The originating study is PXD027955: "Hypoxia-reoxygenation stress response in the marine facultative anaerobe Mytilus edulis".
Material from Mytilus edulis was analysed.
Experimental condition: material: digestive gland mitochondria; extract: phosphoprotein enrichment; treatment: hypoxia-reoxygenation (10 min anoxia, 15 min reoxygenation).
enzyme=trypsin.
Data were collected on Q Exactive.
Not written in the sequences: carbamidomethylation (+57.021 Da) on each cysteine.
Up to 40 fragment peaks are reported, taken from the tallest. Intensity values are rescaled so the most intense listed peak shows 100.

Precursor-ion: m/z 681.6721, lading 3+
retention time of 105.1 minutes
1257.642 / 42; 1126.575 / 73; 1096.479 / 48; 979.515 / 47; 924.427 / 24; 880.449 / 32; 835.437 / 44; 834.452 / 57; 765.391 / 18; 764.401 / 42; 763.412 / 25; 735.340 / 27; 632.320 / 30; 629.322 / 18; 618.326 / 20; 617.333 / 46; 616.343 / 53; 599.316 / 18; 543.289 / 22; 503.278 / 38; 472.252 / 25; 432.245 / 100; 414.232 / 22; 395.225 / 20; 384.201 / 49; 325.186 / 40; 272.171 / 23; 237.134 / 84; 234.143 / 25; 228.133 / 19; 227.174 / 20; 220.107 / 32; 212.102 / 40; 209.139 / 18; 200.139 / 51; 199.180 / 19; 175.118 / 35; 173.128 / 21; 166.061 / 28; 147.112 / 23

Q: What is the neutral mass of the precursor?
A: With 1.00728 as the proton mass, (m/z − 1.00728) × 3 = 2041.994 Da.

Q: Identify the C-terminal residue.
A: Lysine, symbol K.

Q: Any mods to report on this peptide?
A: No, none to report.

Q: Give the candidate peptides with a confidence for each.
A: KYPNIFAIGDCFNAPTSK (confidence 0.99)

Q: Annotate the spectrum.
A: y1 = 147.112, y2 = 234.143, internal PNI = 325.186, y4-H2O = 414.232, y4 = 432.245, internal PNIF = 472.252, y5 = 503.278, internal PNIFA = 543.289, b5-NH3 = 599.316, b5 = 616.343, y6 = 617.333, b6 = 763.412, y7 = 764.401, b7 = 834.452, y8 = 924.427, y10 = 1096.479